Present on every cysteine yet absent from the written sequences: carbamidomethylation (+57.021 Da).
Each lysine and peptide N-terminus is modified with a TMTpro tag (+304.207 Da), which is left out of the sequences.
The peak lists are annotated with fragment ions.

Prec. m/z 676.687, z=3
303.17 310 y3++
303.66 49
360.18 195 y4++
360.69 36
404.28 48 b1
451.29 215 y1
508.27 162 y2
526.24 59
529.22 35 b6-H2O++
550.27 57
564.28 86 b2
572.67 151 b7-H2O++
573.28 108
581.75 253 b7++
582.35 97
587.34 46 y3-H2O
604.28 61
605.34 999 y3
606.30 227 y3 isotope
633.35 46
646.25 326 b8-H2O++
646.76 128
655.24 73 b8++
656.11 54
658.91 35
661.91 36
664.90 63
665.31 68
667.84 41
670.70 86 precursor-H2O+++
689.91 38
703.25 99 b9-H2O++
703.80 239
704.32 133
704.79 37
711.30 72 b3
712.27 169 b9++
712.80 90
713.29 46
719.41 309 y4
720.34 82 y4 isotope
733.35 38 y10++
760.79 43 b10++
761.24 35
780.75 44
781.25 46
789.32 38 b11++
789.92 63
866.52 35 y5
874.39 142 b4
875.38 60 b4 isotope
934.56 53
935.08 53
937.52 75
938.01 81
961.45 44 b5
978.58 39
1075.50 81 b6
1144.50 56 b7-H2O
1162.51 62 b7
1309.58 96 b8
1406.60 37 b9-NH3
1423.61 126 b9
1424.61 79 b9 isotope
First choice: VCFYSNSFNPGK 0.99
Monoisotopic mass: 2027.0432 Da | Explained intensity: 71% | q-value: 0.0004 | From protein: Protein-tyrosine kinase 2-beta (PTK2B, Q14289) | Species: Homo sapiens | Neutral mass: 2027.039 Da

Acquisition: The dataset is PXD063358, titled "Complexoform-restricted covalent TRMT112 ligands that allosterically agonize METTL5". Sample: Homo sapiens. Sample details: strain: Ramos; material: cells; extract: streptavidin enrichment of probe-labelled proteins (protein-directed ABPP); method: TMT multiplex, MS3, Orbitrap; multiplexed conditions: DMSO or competitors FWG-1A, FWG-1B, FWG-2A, FWG-2B (50 µM, 3 h) followed by alkyne probes FWG-3A, FWG-3B, FWG-4A, FWG-4B (10 µM, 1 h); fraction: 10. enzyme=trypsin. The data were collected using CID fragmentation. Fragment tolerance: 0.5 m/z.